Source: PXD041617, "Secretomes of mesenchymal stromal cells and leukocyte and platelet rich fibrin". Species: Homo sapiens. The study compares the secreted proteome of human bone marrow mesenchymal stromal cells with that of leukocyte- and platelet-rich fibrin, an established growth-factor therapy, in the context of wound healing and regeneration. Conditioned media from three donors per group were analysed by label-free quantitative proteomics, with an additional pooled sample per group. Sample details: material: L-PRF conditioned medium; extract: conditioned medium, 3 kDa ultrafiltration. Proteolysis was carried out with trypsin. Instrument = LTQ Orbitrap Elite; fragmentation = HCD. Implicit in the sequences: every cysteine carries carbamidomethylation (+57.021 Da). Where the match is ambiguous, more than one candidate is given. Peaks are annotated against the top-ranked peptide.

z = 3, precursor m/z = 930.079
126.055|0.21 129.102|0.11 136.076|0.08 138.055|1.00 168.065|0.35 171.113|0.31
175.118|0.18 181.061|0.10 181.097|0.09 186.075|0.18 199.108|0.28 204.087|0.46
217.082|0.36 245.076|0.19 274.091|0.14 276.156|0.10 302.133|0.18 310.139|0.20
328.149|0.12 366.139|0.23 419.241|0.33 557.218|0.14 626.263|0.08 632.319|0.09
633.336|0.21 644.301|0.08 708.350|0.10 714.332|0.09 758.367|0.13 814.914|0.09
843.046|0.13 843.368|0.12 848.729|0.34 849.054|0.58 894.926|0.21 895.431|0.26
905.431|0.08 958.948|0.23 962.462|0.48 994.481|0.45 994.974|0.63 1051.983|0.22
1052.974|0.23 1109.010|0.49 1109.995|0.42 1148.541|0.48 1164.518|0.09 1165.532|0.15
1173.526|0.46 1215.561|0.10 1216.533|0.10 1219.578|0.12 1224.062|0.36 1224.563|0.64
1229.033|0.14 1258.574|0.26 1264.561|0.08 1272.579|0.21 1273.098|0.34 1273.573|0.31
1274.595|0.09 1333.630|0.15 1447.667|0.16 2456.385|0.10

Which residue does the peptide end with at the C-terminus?
Arginine (R)

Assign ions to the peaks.
175.118 -> y_1, 419.241 -> y_3, 633.336 -> y_5, 1258.574 -> y_10, 758.367 -> y_12++, 814.914 -> y_13++, 894.926 -> y_14++, 958.948 -> y_15++, 994.481 -> y_16++, 1051.983 -> y_17++, 1109.010 -> y_18++, 1173.526 -> y_19++, 1224.062 -> y_20++, 1272.579 -> y_21++, 245.076 -> b_2, 1164.518 -> y_19-H2O++, 1215.561 -> y_20-NH3++, 217.082 -> a_2, 302.133 -> int(SDV), 310.139 -> int(EPT-H2O), 328.149 -> int(EPT), 557.218 -> int(PTEND), 136.076 -> immonium Y, 895.431 -> y_14++ isotope, 994.974 -> y_16++ isotope, 1224.563 -> y_20++ isotope

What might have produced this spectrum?
DEPTENDAQCLTRPYYSDVDIMR
Assignment confidence: 99%

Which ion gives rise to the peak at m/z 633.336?
At m/z 633.336: y_5, corresponding to the last 5 residues (VDIMR), charge 1+.